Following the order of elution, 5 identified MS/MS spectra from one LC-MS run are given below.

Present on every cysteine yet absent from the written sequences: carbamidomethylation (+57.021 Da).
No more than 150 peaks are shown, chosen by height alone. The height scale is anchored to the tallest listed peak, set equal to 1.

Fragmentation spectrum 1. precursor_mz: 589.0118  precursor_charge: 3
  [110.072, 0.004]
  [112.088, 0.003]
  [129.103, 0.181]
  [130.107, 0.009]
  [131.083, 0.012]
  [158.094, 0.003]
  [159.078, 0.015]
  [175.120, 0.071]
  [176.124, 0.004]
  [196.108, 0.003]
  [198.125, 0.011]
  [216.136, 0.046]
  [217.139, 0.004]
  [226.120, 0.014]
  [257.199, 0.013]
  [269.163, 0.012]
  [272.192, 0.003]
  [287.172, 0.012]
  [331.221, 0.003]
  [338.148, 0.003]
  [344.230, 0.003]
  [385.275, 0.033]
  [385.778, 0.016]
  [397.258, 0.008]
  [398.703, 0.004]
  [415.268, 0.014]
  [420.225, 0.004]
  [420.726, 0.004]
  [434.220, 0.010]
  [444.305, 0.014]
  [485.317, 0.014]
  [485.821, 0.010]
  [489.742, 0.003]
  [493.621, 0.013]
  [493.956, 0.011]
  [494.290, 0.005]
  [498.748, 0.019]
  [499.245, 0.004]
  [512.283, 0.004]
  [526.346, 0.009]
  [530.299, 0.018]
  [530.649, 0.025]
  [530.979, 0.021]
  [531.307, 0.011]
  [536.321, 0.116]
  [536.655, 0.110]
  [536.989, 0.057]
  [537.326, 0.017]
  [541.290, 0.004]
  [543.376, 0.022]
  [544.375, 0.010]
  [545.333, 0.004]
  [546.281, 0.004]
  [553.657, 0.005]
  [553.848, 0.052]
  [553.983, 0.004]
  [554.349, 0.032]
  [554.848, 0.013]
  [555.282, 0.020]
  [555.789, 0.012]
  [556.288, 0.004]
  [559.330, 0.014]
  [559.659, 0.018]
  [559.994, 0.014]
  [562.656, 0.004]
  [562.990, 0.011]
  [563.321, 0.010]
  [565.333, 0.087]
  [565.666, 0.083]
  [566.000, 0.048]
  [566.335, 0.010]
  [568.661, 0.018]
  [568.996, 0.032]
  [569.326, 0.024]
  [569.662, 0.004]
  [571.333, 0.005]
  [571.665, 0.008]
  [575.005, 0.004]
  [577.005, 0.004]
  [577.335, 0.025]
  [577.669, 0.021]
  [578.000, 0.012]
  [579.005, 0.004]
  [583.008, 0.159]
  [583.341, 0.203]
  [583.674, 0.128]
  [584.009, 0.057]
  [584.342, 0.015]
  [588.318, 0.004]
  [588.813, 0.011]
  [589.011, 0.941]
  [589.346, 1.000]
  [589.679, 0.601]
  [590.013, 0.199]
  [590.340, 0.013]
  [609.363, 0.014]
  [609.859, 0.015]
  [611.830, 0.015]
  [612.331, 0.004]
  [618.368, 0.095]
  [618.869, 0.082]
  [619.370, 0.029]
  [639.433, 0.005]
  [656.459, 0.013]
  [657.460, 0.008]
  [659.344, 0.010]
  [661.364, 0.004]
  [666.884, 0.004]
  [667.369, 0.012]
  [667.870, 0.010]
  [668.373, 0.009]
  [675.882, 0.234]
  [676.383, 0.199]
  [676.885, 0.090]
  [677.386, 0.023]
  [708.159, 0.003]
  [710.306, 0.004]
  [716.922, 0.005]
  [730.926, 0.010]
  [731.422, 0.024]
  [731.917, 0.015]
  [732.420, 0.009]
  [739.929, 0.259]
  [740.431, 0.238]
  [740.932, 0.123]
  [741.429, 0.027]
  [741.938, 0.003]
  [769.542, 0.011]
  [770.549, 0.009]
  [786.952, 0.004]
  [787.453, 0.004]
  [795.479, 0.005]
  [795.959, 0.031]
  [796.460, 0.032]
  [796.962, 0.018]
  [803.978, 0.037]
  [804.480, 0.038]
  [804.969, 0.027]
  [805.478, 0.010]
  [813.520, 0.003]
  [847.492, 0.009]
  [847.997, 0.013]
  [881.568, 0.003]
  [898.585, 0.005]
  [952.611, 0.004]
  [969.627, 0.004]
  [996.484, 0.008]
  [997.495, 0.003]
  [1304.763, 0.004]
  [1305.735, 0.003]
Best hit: ASKKDEHAELIVLRR
P(correct): 99%
Molecular formula: C76H133N25O23; Calculated mass: 1764.0006 Da; Share of listed intensity explained: 91%; Bonds covered: 14 of 14; Species: Homo sapiens
Peak labels:
m/z 589.346: prec+++ M+1
m/z 589.011: prec+++
m/z 589.679: prec+++ M+2
m/z 739.929: y12++
m/z 740.431: y12++ M+1
m/z 675.882: y11++
m/z 583.341: prec-NH3+++
m/z 590.013: prec+++ M+3
m/z 676.383: y11++ M+1
m/z 583.008: prec-H2O+++
m/z 583.674: prec-NH3+++ M+1
m/z 740.932: y12++ M+2
m/z 536.321: y13+++
m/z 536.655: y13+++ M+1
m/z 618.368: y10++
m/z 676.885: y11++ M+2
m/z 565.333: y14+++
m/z 565.666: y14+++ M+1
m/z 618.869: y10++ M+1
m/z 175.120: y1
m/z 584.009: prec-NH3+++ M+2
m/z 536.989: y13+++ M+2
m/z 553.848: y9++
m/z 566.000: y14+++ M+2
m/z 216.136: internal-SK
m/z 804.480: y13++ M+1
m/z 803.978: y13++
m/z 385.275: y6++
m/z 554.349: y9++ M+1
m/z 796.460: b14++ M+1
m/z 795.959: b14++
m/z 619.370: y10++ M+2
m/z 741.429: y12++ M+3
m/z 731.422: y12-NH3++
m/z 677.386: y11++ M+3
m/z 543.376: y4
m/z 555.282: b10++
m/z 498.748: b9++
m/z 530.299: b5
m/z 796.962: b14++ M+2
m/z 537.326: y13+++ M+3
m/z 385.778: y6++ M+1
m/z 611.830: b11++
m/z 731.917: y12-NH3++ M+1
m/z 584.342: prec-NH3+++ M+3
m/z 609.859: y10-NH3++
m/z 159.078: b2
m/z 444.305: y3
m/z 609.363: y10-H2O++
m/z 485.317: y8++
m/z 415.268: b4
m/z 847.997: y14++ M+1
m/z 493.621: y12+++
m/z 554.848: y9++ M+2
m/z 257.199: internal-KK
m/z 656.459: y5
m/z 555.789: b10++ M+1
m/z 667.369: y11-NH3++
m/z 269.163: b3-H2O
m/z 131.083: a2
m/z 287.172: b3
m/z 493.956: y12+++ M+1
m/z 769.542: y6
m/z 531.307: b5 M+1
m/z 198.125: internal-SK-H2O
m/z 434.220: b8++
m/z 667.870: y11-NH3++ M+1
m/z 544.375: y4 M+1
m/z 659.344: b6
m/z 730.926: y12-H2O++
m/z 566.335: y14+++ M+3
m/z 485.821: y8++ M+1
m/z 770.549: y6 M+1
m/z 732.420: y12-NH3++ M+2
m/z 668.373: y11-NH3++ M+2
m/z 526.346: y4-NH3
m/z 847.492: y14++
m/z 397.258: b4-H2O
m/z 657.460: y5 M+1
m/z 996.484: b9
m/z 494.290: y12+++ M+2
m/z 898.585: y7
m/z 639.433: y5-NH3
m/z 110.072: Imm-H
m/z 952.611: y8-NH3
m/z 661.364: b12++
m/z 546.281: b10-H2O++
m/z 787.453: b14-H2O++ M+1
m/z 786.952: b14-H2O++
m/z 217.139: internal-SK M+1
m/z 556.288: b10++ M+2
m/z 499.245: b9++ M+1
m/z 398.703: b7++
m/z 969.627: y8
m/z 612.331: b11++ M+1
m/z 545.333: y9-NH3++
m/z 512.283: b5-H2O
m/z 666.884: y11-H2O++
m/z 176.124: y1 M+1
m/z 338.148: internal-EHA
m/z 997.495: b9 M+1
m/z 489.742: b9-H2O++
m/z 331.221: y2
m/z 344.230: internal-SKK
m/z 272.192: y4++
m/z 112.088: Imm-R-NH3
m/z 881.568: y7-NH3
m/z 158.094: y1-NH3

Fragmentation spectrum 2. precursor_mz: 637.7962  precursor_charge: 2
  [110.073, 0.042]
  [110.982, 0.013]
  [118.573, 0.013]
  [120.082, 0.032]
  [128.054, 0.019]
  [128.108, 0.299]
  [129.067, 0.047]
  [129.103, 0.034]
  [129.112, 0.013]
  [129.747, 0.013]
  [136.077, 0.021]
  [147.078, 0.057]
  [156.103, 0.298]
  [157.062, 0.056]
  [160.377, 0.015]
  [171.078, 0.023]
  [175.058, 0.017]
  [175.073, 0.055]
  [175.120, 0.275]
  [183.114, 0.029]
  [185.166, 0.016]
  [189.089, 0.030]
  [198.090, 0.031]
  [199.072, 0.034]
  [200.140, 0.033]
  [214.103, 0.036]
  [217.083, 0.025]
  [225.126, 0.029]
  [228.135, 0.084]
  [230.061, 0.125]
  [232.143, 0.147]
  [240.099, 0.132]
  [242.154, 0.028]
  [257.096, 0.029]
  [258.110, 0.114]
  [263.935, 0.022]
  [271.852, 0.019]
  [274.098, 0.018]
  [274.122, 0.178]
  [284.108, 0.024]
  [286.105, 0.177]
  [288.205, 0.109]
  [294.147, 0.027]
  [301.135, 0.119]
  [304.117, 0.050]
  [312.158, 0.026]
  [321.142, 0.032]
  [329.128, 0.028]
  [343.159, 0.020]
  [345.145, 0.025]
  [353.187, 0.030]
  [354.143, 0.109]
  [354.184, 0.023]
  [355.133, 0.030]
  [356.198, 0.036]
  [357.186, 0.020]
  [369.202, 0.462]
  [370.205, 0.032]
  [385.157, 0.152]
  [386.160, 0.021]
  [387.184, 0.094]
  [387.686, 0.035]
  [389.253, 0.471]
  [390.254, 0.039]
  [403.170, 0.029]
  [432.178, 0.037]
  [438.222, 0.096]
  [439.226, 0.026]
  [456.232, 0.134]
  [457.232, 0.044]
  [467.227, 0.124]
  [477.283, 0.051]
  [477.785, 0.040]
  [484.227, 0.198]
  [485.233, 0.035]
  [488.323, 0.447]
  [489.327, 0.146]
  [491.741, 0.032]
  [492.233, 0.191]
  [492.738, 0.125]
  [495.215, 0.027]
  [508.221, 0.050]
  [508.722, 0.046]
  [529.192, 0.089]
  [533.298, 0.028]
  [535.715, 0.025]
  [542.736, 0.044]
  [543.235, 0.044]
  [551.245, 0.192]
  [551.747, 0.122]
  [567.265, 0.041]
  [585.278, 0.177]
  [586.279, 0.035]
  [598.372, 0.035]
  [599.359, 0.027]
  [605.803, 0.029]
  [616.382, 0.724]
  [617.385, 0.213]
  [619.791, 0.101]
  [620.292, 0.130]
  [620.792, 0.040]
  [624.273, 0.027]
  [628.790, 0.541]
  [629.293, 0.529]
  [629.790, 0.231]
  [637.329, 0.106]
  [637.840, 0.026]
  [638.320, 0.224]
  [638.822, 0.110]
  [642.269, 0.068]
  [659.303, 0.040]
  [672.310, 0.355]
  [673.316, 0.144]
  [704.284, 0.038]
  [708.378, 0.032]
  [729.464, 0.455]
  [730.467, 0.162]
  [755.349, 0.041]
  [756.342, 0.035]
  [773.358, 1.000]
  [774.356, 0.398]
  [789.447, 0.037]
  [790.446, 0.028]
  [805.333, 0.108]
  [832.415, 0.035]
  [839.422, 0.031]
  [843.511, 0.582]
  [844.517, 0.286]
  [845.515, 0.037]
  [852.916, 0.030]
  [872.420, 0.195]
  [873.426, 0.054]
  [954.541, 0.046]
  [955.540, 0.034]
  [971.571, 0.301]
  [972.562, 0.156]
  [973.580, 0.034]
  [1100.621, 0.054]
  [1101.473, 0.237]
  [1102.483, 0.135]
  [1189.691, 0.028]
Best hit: LCQ[+0.9840]VTSTDHGR
P(correct): 99%
Molecular formula: C50H83N17O20S; Calculated mass: 1273.5721 Da; Share of listed intensity explained: 38%; Bonds covered: 9 of 10; Species: Homo sapiens
Peak labels:
m/z 773.358: y7
m/z 628.790: prec-H2O++
m/z 629.293: prec-H2O++ M+1
m/z 369.202: y3
m/z 774.356: y7 M+1
m/z 672.310: y6
m/z 175.120: y1
m/z 629.790: prec-H2O++ M+2
m/z 484.227: y4
m/z 872.420: y8
m/z 492.233: y9-H2O++
m/z 274.122: b2
m/z 585.278: y5
m/z 385.157: b3-H2O
m/z 232.143: y2
m/z 673.316: y6 M+1
m/z 492.738: y9-H2O++ M+1
m/z 354.143: internal-TDH
m/z 387.184: y7++
m/z 873.426: y8 M+1
m/z 110.073: Imm-H
m/z 755.349: y7-H2O
m/z 567.265: y5-H2O
m/z 586.279: y5 M+1
m/z 387.686: y7++ M+1
m/z 756.342: y7-NH3
m/z 485.233: y4 M+1
m/z 370.205: y3 M+1
m/z 403.170: b3
m/z 386.160: b3-H2O M+1
Probable co-eluting peptide: SSEQNLQVTLR (2+), giving b2 175.073, y2 288.205, b3 304.117, y3 389.253, b4 432.178, y4 488.323, y5 616.382, b6 659.303, y6 729.464, y7 843.511, y8 971.571

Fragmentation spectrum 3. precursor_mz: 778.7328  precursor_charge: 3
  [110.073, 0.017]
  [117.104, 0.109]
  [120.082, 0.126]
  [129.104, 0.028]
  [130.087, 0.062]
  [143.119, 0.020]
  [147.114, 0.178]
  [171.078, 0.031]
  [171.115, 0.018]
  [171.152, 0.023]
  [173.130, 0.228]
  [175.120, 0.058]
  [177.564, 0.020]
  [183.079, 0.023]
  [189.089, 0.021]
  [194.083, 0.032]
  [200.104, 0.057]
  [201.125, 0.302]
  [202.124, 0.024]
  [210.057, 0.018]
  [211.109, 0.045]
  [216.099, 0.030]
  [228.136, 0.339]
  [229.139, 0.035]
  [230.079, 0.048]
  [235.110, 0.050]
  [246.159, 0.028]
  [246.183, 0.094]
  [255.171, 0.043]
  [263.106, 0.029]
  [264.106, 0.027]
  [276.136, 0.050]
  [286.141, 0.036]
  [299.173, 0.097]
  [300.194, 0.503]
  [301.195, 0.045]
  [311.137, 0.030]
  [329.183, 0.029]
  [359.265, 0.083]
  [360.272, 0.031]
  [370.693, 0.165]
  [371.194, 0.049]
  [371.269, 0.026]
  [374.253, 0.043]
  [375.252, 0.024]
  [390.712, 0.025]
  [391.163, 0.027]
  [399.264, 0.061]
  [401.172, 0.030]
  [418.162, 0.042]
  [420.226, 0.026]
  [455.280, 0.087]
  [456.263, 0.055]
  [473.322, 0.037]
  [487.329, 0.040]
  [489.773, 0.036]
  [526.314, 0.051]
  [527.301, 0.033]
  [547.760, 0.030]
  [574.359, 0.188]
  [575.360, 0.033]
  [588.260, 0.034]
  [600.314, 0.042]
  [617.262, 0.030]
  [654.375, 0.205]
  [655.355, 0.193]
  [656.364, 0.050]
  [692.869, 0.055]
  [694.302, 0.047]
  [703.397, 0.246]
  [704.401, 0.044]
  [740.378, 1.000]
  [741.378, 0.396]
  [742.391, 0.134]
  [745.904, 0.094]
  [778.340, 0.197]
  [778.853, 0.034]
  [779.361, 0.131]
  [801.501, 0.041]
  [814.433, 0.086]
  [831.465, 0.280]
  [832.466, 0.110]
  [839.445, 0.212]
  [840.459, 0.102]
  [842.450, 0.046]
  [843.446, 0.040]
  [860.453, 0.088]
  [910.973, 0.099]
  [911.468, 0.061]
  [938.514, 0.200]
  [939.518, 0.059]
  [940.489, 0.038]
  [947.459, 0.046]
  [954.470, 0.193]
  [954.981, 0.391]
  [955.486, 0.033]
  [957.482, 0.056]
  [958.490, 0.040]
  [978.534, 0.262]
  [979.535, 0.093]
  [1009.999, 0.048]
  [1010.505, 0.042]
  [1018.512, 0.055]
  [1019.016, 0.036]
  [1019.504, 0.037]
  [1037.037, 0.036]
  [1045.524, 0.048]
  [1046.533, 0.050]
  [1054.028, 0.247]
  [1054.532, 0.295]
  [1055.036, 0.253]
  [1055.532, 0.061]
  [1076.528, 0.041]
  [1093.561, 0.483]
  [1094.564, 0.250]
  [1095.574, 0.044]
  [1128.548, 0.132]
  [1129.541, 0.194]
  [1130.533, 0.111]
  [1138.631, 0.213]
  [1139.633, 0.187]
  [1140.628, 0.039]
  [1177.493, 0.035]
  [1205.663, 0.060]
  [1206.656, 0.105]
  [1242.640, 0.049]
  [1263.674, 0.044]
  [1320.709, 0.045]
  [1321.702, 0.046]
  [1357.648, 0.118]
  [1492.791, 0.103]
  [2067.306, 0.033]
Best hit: ARVQAQSTNDGLDFQESQLVK
P(correct): 98%
Molecular formula: C98H160N30O36; Calculated mass: 2333.1612 Da; Share of listed intensity explained: 35%; Bonds covered: 16 of 20; Species: Homo sapiens
Peak labels:
m/z 1093.561: y9
m/z 1054.532: y19++ M+1
m/z 831.465: y7
m/z 978.534: y8
m/z 1055.036: y19++ M+2
m/z 1094.564: y9 M+1
m/z 1054.028: y19++
m/z 703.397: y6
m/z 654.375: b6
m/z 574.359: y5
m/z 147.114: y1
m/z 1128.548: b11
m/z 120.082: Imm-F
m/z 832.466: y7 M+1
m/z 1206.656: y10
m/z 299.173: internal-VQA
m/z 246.183: y2
m/z 979.535: y8 M+1
m/z 455.280: b4
m/z 814.433: y7-NH3
m/z 359.265: y3
m/z 130.087: y1-NH3
m/z 1055.532: y19++ M+3
m/z 526.314: b5
m/z 1045.524: y19-NH3++
m/z 842.450: b8
m/z 1095.574: y9 M+2
m/z 1263.674: y11
m/z 704.401: y6 M+1
m/z 418.162: internal-STND
m/z 1076.528: y9-NH3
m/z 487.329: y4
m/z 286.141: internal-DGL
m/z 489.773: y8++
m/z 575.360: y5 M+1
m/z 360.272: y3 M+1
m/z 401.172: internal-DGLD
m/z 329.183: internal-SQL
m/z 129.104: y1-H2O
m/z 391.163: internal-DFQ

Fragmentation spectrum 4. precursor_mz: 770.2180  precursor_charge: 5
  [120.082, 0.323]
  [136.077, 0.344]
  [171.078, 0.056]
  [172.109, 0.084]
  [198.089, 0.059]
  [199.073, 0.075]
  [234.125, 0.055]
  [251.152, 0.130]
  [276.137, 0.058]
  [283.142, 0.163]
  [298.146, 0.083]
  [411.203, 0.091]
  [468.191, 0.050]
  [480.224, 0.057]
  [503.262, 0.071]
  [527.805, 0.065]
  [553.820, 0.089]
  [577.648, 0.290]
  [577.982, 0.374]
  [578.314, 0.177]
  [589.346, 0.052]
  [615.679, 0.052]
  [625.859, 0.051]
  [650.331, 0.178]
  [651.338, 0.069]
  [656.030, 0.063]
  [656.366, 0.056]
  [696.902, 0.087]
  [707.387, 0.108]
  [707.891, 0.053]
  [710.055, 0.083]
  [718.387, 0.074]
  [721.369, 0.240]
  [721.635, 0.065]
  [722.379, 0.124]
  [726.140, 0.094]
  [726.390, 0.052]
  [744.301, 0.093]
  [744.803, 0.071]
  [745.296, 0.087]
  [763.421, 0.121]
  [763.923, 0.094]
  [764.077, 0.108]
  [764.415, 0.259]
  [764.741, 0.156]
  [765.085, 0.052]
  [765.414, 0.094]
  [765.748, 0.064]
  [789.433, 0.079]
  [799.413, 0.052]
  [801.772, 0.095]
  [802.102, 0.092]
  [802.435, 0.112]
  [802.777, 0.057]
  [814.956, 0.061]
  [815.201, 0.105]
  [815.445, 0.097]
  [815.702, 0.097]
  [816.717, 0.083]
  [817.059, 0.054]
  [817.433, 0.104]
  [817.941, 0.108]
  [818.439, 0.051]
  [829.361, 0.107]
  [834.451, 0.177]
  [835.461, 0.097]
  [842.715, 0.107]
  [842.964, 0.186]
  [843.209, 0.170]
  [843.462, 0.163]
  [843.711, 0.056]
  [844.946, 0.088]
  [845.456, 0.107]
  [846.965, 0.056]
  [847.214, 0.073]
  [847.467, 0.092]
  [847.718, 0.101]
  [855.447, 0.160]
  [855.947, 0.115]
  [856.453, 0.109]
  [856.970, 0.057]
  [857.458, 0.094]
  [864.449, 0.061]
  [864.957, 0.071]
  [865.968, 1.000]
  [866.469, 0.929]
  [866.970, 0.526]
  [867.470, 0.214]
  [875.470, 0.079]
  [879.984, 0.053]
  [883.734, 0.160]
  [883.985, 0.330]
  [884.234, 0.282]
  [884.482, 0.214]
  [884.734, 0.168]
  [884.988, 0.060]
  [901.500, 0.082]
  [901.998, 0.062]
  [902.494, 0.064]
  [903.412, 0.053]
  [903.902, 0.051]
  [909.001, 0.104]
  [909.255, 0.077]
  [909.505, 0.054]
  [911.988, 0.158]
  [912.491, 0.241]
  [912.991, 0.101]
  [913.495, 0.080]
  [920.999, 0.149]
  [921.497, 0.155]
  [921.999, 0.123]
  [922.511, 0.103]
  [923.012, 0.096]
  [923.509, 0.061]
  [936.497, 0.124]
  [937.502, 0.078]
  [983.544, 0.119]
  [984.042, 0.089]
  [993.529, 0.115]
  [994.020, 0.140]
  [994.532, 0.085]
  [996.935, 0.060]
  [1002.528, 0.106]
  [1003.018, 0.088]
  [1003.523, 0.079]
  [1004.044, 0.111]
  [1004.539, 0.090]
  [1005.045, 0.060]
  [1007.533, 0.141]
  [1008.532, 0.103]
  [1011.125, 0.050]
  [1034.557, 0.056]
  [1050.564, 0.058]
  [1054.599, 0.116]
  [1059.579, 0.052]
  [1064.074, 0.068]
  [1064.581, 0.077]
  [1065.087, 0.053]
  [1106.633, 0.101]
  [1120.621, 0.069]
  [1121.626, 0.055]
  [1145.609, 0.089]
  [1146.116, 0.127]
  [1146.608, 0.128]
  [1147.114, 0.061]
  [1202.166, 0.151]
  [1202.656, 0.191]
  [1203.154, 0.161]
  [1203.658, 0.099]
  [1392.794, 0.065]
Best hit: ESVFQSGAHAYRIPALLYLPGQQSLLAFAEQRASK
P(correct): 90%
Molecular formula: C175H272N48O50; Calculated mass: 3846.0217 Da; Share of listed intensity explained: 43%; Bonds covered: 11 of 34; Species: Homo sapiens
Peak labels:
m/z 865.968: y16++
m/z 866.469: y16++ M+1
m/z 866.970: y16++ M+2
m/z 577.982: y16+++ M+1
m/z 136.077: Imm-Y
m/z 120.082: Imm-F
m/z 577.648: y16+++
m/z 912.491: b17-NH3++
m/z 867.470: y16++ M+3
m/z 578.314: y16+++ M+2
m/z 283.142: internal-PGQ
m/z 855.447: b16-H2O++
m/z 911.988: b17-H2O++
m/z 921.497: b17++ M+1
m/z 920.999: b17++
m/z 1007.533: y9
m/z 936.497: y8
m/z 921.999: b17++ M+2
m/z 993.529: b18-H2O++
m/z 855.947: b16-H2O++ M+1
m/z 1004.044: y18++
m/z 856.453: b16-H2O++ M+2
m/z 817.941: y15++ M+1
m/z 707.387: y19+++
m/z 1002.528: b18++
m/z 817.433: y15++
m/z 1008.532: y9 M+1
m/z 912.991: b17-NH3++ M+1
m/z 411.203: internal-PGQQ
m/z 1004.539: y18++ M+1
m/z 298.146: b3-H2O
m/z 913.495: b17-NH3++ M+2
m/z 789.433: y7
m/z 937.502: y8 M+1
m/z 199.073: b2-H2O
m/z 718.387: y6
m/z 864.957: b16++ M+1
m/z 1120.621: y10
m/z 864.449: b16++
m/z 1005.045: y18++ M+2
m/z 1050.564: b19-NH3++
m/z 856.970: y16-H2O++
m/z 1121.626: y10 M+1
m/z 589.346: y5
m/z 818.439: y15++ M+2

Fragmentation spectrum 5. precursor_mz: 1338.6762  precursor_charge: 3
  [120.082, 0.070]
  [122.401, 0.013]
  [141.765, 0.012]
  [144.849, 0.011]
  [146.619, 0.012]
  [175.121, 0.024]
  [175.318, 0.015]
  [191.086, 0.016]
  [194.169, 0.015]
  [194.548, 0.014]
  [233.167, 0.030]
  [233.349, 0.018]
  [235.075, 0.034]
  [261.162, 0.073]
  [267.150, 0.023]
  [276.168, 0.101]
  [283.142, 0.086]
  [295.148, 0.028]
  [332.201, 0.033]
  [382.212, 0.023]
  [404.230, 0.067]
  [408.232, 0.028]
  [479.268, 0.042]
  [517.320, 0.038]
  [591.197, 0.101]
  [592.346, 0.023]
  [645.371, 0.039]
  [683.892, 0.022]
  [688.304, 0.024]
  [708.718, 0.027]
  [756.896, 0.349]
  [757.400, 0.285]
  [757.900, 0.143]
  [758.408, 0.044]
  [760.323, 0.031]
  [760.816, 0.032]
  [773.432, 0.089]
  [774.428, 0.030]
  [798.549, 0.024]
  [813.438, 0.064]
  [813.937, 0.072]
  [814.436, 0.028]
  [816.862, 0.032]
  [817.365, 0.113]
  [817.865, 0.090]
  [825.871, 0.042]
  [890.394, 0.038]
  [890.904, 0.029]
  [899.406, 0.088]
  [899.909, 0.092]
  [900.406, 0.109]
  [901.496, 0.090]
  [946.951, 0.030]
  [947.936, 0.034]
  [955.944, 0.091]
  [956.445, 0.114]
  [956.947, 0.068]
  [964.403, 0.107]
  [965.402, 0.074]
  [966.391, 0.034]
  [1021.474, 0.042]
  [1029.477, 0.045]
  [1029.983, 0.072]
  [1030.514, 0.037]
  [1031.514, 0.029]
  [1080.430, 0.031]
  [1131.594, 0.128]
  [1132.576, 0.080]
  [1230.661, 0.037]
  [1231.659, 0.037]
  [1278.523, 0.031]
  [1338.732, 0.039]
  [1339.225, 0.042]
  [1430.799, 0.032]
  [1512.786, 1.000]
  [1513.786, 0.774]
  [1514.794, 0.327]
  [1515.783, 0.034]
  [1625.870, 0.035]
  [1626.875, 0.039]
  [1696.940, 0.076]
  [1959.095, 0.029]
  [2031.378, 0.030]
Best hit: SMN[+0.9840]PCPLYDAQTGTLFLFFIAIPGQVTEQQQLQTR
P(correct): 90%
Molecular formula: C180H277N45O55S2; Calculated mass: 4012.9703 Da; Share of listed intensity explained: 72%; Bonds covered: 16 of 34; Species: Homo sapiens
Peak labels:
m/z 1512.786: y13
m/z 1513.786: y13 M+1
m/z 756.896: y13++
m/z 1514.794: y13 M+2
m/z 757.400: y13++ M+1
m/z 757.900: y13++ M+2
m/z 1131.594: y9
m/z 964.403: b8
m/z 591.197: b5
m/z 276.168: y2
m/z 901.496: y7
m/z 773.432: y6
m/z 283.142: internal-PGQ
m/z 1696.940: y15
m/z 965.402: b8 M+1
m/z 261.162: internal-LF
m/z 813.937: y14++ M+1
m/z 120.082: Imm-F
m/z 404.230: y3
m/z 813.438: y14++
m/z 758.408: y13++ M+3
m/z 479.268: internal-FFIA
m/z 1626.875: y14 M+1
m/z 645.371: y5
m/z 517.320: y4
m/z 1230.661: y10
m/z 1231.659: y10 M+1
m/z 1030.514: y8
m/z 1625.870: y14
m/z 332.201: internal-FIA
m/z 1278.523: b11
m/z 774.428: y6 M+1
m/z 233.167: internal-LF-CO
m/z 1031.514: y8 M+1
m/z 408.232: internal-FLF
m/z 295.148: internal-FF
m/z 814.436: y14++ M+2
m/z 175.121: y1
m/z 267.150: internal-FF-CO
m/z 382.212: internal-PGQV
m/z 191.086: a2

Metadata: Organism of origin: Homo sapiens. Proteins were digested with trypsin. Peptide fragmentation: HCD.